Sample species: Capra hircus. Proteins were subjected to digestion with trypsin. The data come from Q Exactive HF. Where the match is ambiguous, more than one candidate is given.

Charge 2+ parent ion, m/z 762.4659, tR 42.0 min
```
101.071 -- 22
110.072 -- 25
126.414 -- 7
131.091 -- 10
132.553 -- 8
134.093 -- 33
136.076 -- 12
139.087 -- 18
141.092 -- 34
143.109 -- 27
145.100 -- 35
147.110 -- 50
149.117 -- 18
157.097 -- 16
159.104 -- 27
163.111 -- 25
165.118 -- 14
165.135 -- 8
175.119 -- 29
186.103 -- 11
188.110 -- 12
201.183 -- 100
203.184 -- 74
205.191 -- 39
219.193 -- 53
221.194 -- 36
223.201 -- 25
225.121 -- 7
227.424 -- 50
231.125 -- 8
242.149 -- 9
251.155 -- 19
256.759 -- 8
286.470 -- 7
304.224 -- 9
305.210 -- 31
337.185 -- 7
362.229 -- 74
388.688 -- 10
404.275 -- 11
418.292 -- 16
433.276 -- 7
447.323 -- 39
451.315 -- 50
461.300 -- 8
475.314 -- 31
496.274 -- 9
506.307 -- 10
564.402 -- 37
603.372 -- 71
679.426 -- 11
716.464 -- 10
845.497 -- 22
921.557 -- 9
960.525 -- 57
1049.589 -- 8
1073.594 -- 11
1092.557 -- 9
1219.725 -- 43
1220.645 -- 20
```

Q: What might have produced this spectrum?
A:
1. (itraq8)-GLQLEDLK(itraq8)	99%

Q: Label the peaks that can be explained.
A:
101.071: Q immonium
305.210: cleaved tag
362.229: b1
447.323: a2
451.315: y1
475.314: b2
564.402: y2
603.372: b3
679.426: y3
716.464: b4
845.497: b5
921.557: y5
960.525: b6
1073.594: b7

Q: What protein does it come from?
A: NF-kappa-B essential modulator (IKBKG, A0A452FTN5), residues 246 to 253.

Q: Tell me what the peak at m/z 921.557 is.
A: At m/z 921.557 the ion is y5, which denotes the last 5 residues (LEDLK), charge 1+.